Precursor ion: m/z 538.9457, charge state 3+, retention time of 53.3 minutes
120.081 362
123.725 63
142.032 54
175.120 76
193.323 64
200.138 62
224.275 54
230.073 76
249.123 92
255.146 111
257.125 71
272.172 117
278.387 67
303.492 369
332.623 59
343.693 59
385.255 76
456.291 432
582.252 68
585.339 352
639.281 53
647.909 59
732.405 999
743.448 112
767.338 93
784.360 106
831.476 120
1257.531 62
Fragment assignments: 175.120 is y1, 272.172 is y2, 385.255 is y3, 456.291 is y4, 585.339 is y5, 732.405 is y6, 831.476 is y7, 257.125 is b3, 784.360 is b8, 255.146 is y2-NH3, 582.252 is b6-NH3, 767.338 is b8-NH3, 120.081 is immonium F
Peptide: GAQINDNAVFEALPR
Confidence: 99%
Share of listed intensity explained: 70%; From protein: Cysteine--tRNA ligase, cytoplasmic (CysRS, Q7KN90); Protein positions: 195-209; Organism: Drosophila melanogaster; Observed mass: 1613.815 Da

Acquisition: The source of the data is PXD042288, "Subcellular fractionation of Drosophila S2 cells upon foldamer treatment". The sample under study is from Drosophila melanogaster. Experimental condition: material: cultured cells; medium: Schneider's Drosophila medium; time: 48 h. Protease for the digest: trypsin. MS instrument: Q Exactive HF | fragmentation: HCD.